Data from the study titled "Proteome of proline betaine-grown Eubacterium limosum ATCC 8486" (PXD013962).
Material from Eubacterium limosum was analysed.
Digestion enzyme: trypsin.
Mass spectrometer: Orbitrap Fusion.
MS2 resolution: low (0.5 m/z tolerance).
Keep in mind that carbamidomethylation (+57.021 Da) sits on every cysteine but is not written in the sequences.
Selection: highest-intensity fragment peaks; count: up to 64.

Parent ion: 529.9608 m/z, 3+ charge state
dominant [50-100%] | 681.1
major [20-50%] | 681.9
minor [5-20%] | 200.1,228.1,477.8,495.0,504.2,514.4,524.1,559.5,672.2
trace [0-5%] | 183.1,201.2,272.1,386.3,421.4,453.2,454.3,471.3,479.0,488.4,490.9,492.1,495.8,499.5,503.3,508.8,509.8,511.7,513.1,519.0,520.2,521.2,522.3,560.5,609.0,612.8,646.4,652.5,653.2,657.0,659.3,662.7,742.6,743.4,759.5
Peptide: NIGSVYLPCKPAIR
Confidence: 0.90
Formula: C71H118N20O19S; Monoisotopic mass: 1586.8603 Da; Cleavages seen: 5 of 13
Interpreted peaks: 681.1 (y12 2+); 200.1 (a2); 559.5 (y9 2+); 228.1 (b2); 524.1 (precursor-H2O 3+); 477.8 (y8 2+); 652.5 (y11 2+); 609.0 (y10 2+)